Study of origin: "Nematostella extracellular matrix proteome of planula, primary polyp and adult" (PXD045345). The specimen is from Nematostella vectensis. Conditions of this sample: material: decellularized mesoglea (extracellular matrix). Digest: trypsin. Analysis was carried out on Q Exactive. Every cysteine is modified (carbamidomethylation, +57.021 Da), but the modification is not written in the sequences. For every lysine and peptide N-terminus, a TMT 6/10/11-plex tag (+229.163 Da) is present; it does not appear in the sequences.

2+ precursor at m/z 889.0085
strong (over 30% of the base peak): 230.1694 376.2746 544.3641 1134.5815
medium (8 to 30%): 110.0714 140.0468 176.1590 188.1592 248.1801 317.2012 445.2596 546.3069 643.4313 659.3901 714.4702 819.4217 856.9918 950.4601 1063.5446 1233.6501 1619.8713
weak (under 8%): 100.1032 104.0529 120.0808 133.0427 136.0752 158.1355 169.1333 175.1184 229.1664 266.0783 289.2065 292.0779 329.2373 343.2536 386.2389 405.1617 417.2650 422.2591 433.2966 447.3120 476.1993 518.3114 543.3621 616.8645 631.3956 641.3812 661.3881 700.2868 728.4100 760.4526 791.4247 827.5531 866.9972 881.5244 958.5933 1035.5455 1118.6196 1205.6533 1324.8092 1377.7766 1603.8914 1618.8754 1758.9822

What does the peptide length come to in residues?
The peptide is 12 residues long.

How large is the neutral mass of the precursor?
In daltons, 1776.002, from (m/z − 1.00728) × 2.

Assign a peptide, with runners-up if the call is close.
SQTICMLAVPAK
P(correct): 99%

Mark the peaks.
376.2746 is y1, 447.3120 is y2, 544.3641 is y3, 643.4313 is y4, 714.4702 is y5, 827.5531 is y6, 958.5933 is y7, 1118.6196 is y8, 317.2012 is b1, 445.2596 is b2, 546.3069 is b3, 659.3901 is b4, 819.4217 is b5, 950.4601 is b6, 1063.5446 is b7, 1134.5815 is b8, 1233.6501 is b9, 641.3812 is b4-H2O, 289.2065 is a1, 417.2650 is a2, 518.3114 is a3, 631.3956 is a4, 791.4247 is a5, 1035.5455 is a7, 1205.6533 is a9, 292.0779 is internal-CM, 405.1617 is internal-ICM, 476.1993 is internal-CMLA, 104.0529 is immonium M, 133.0427 is immonium C(cam), 230.1694 is whole tag

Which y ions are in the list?
y1, y2, y3, y4, y5, y6, y7 and y8.

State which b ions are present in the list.
b1, b2, b3, b4, b5, b6, b7, b8 and b9.

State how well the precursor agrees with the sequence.
The error is -1.1 ppm relative to the theoretical m/z of 889.0094.

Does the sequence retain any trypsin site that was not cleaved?
The peptide contains none.